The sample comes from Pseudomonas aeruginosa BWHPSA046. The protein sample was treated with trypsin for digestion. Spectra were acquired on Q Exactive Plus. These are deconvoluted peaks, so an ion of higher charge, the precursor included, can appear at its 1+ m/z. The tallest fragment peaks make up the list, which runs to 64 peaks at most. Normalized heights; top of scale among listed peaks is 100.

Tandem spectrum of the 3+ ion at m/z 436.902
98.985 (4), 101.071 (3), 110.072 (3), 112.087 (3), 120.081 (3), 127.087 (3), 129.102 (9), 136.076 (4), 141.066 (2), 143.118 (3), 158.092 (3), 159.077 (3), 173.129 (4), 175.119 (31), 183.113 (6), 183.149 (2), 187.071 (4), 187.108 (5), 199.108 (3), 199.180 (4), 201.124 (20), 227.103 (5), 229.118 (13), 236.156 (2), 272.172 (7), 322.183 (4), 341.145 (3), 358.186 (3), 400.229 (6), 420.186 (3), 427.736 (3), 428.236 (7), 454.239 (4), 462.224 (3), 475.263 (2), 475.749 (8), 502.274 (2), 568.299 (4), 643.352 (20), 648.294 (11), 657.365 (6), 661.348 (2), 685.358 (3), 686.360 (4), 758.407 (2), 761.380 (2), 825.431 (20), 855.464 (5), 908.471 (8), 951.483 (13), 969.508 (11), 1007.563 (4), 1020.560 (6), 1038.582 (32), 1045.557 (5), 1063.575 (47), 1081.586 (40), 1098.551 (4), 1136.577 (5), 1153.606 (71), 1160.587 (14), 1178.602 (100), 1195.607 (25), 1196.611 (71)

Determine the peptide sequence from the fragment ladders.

Precursor record: m/z 436.902 | charge 3+ | neutral mass 1307.684 Da.

Stepping through the y ions from the C-terminus, beginning from water plus a proton (19.018):
y1 175.119: +156.101 = R
y2 272.172: +97.053 = P
y? 657.365: +385.193 = an unread stretch
y? 758.407: +101.042 = T
y? 855.464: +97.057 = P
y? 969.508: +114.044 = N
y? 1098.551: +129.043 = E
y? 1195.607: +97.056 = P
Whole peptide (MH+) minus the last y ion: 113.08 = L/I

Result: LPENPT{385.193}PR, incomplete where a mass is shown. Any L could be I.

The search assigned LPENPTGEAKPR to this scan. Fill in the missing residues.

Gap 385.193 -> GEAK (385.196)
Its calculated mass is 1307.683 Da, and the precursor gives 1307.684.

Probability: 0.99
Matched peaks: 112.087 -> immonium R-NH3, 158.092 -> y1-NH3, 175.119 -> y1, 183.149 -> a2, 236.156 -> y4^2, 272.172 -> y2, 341.145 -> int PEN, 428.236 -> y8^2, 657.365 -> y6, 758.407 -> y7, 855.464 -> y8, 951.483 -> y9-H2O, 969.508 -> y9, 1098.551 -> y10, 1195.607 -> y11